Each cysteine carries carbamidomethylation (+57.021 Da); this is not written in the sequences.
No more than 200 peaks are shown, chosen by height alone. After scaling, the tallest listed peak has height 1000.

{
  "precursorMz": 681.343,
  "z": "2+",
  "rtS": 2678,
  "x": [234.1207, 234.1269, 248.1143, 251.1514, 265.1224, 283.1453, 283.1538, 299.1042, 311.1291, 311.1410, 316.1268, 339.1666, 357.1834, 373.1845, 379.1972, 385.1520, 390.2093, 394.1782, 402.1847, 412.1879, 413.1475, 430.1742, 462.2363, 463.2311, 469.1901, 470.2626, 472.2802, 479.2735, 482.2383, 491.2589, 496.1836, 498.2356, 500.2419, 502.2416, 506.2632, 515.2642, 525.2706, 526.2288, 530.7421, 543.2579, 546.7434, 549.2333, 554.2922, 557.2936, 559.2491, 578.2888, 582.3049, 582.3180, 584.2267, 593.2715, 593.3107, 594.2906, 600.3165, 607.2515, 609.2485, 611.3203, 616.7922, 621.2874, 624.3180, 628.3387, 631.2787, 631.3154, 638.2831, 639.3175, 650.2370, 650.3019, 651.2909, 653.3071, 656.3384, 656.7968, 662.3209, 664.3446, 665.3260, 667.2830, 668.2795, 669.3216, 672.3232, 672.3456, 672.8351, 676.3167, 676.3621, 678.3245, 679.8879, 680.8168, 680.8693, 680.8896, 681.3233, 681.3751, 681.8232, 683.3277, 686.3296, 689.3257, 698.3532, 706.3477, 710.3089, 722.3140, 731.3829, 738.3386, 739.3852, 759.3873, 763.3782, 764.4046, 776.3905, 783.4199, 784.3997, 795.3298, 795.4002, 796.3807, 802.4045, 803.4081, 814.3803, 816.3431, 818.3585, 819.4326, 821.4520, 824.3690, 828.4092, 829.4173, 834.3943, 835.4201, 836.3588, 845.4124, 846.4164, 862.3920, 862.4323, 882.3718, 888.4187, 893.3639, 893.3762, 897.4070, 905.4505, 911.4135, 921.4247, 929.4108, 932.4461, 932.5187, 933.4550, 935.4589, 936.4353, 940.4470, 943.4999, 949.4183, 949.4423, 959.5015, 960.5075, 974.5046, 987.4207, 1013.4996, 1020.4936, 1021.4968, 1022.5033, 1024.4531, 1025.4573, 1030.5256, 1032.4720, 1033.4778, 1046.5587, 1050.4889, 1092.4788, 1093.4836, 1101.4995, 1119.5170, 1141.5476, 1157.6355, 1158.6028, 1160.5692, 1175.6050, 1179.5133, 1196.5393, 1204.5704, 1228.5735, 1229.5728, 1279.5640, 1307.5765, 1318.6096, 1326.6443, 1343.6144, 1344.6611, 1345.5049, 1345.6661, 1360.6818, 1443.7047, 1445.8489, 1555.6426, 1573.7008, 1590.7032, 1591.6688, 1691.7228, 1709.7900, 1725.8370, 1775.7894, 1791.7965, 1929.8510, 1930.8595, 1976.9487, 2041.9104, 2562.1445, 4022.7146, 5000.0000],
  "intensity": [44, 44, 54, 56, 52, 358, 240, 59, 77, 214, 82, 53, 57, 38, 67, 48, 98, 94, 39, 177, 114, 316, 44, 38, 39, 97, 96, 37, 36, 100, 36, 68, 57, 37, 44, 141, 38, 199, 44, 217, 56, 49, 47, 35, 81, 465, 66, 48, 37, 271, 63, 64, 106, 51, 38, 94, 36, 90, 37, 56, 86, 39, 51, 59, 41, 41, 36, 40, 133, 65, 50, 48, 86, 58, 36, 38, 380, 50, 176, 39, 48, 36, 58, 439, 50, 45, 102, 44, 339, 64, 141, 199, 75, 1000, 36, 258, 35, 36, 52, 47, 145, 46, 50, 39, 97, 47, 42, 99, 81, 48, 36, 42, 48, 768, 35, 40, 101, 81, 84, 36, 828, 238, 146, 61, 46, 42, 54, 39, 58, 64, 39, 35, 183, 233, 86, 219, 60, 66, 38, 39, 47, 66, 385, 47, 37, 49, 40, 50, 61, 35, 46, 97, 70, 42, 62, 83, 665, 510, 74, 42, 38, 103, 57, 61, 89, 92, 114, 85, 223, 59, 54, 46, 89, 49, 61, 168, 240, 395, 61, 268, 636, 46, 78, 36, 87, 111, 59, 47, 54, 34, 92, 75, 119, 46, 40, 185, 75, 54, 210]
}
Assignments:
390.2093 → y3 +SQR
491.2589 → y4 +T
578.2888 → y5 +S
706.3477 → y6 +Q
819.4326 → y7 +L
932.5187 → y8 +L
1046.5587 → y9 +N
1175.6050 → y10 +E
316.1268 → b2 +WE
430.1742 → b3 +N
543.2579 → b4 +L
656.3384 → b5 +L
784.3997 → b6 +Q
373.1845 → y3-NH3
689.3257 → y6-NH3
802.4045 → y7-NH3
515.2642 → y9-NH3++
413.1475 → b3-NH3
526.2288 → b4-NH3
639.3175 → b5-NH3
672.3456 → precursor-H2O++
672.8351 → precursor-NH3++
470.2626 → internal ENLL
803.4081 → y7-NH3 M+1
Proposed sequence: WENLLQSTSQR
Match probability: 0.99
Modifications: none
Molecular formula: C58H92N18O20
Monoisotopic mass: 1360.6735 Da
Precursor neutral mass: 1360.671 Da
Order taken from the database: S9-R11

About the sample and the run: This one is from Adineta vaga. Recorded for this sample: material: whole animal soluble protein extract. Proteins were cut into peptides with trypsin. The measurements were made on timsTOF Pro.